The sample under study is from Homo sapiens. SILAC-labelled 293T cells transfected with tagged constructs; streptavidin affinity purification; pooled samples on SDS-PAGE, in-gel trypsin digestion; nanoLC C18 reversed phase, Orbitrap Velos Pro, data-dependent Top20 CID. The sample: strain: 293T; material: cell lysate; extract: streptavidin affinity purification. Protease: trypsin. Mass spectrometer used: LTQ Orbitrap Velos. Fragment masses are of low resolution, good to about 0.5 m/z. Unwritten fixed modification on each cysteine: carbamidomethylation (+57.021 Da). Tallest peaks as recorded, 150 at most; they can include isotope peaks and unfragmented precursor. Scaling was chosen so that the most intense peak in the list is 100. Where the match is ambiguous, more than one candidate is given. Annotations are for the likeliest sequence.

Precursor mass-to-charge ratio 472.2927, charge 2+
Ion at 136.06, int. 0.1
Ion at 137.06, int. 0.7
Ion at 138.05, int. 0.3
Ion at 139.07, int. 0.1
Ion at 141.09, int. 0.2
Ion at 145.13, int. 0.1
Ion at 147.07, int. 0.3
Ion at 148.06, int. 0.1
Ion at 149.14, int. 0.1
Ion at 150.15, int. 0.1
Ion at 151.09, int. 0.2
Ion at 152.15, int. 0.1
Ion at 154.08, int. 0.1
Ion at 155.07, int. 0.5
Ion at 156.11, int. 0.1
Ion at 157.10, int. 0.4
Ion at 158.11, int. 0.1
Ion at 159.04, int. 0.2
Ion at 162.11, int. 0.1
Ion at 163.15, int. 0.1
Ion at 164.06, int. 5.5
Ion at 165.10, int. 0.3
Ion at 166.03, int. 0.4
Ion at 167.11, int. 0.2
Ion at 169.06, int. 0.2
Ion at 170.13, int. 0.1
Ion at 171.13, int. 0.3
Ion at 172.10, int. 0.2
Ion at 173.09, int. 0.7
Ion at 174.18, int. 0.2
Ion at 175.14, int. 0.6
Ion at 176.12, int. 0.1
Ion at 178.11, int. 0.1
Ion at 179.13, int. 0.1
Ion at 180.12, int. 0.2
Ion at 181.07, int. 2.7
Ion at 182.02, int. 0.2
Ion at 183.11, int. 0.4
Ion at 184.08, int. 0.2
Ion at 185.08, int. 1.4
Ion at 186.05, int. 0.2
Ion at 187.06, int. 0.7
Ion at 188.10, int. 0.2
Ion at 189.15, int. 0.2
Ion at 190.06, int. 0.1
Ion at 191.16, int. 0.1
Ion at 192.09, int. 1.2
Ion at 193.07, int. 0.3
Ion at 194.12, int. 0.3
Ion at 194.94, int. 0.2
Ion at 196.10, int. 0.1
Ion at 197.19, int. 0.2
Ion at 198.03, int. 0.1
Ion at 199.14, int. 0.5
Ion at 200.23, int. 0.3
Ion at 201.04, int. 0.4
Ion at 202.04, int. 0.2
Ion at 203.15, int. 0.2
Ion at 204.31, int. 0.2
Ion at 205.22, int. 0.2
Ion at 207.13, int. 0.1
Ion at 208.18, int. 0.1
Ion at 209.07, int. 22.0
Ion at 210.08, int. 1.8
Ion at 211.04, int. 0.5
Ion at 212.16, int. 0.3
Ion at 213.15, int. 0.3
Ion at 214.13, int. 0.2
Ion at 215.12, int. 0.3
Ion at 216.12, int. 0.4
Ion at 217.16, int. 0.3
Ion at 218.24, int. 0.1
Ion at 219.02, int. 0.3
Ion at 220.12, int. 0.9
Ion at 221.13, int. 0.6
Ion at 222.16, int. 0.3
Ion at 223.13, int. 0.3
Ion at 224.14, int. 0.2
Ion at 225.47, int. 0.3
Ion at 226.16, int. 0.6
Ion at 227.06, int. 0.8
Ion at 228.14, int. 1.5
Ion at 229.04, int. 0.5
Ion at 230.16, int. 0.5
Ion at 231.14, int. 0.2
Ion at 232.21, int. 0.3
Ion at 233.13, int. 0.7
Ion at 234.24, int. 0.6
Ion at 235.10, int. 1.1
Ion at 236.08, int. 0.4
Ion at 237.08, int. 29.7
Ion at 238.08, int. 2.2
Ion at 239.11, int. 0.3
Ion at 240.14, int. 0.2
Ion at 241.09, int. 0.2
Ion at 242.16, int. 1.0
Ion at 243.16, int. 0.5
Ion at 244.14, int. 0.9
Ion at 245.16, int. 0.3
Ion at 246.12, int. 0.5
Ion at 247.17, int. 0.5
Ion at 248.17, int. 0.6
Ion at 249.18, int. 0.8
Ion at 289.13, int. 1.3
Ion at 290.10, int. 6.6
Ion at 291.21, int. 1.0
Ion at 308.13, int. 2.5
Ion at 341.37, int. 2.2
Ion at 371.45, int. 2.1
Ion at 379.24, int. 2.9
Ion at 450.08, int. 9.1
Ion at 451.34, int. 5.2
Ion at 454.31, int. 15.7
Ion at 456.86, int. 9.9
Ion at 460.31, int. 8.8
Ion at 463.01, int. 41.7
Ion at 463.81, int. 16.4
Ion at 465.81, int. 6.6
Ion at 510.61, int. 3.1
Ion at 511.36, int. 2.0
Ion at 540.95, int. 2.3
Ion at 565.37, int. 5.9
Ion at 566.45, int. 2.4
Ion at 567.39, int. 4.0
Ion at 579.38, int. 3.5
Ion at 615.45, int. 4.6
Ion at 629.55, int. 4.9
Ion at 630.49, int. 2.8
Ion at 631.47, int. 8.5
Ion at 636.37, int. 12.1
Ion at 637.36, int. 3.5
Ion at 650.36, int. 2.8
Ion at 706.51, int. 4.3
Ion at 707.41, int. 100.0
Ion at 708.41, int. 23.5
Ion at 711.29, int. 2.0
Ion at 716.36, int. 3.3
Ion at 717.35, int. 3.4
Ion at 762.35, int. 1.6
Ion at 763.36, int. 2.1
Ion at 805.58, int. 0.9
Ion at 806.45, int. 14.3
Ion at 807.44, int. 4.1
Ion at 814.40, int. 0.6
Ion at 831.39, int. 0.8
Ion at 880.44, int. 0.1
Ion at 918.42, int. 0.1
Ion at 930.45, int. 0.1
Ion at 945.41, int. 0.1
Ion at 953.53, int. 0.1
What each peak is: 181.07 = y1 +R(+6), 565.37 = y5, 636.37 = y6 +A, 707.41 = y7 +A, 806.45 = y8 +V, 237.08 = b2 +HV, 308.13 = b3 +A, 379.24 = b4 +A, 450.08 = b5 +A, 650.36 = b7 +SL, 763.36 = b8 +I, 164.06 = y1-NH3, 290.10 = b3-H2O, 209.07 = a2, 463.01 = precursor-H2O(2+), 566.45 = y5 M+1, 637.36 = y6 M+1, 708.41 = y7 M+1, 807.44 = y8 M+1
Best candidate: HVAAASLIR(+6)
Match probability: 99%
Other possibilities: none
Mods: a heavy SILAC label on R9
Calculated monoisotopic mass: 942.5706 Da
Mass error: +0.2 ppm
Bonds covered: 7 of 8
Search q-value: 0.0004
Source protein: Huntingtin (HTT, P42858)
Protein positions: 925-933
Organism: Homo sapiens
Measured neutral mass: 942.571 Da
Order not fixed by the main ion series: S6-L7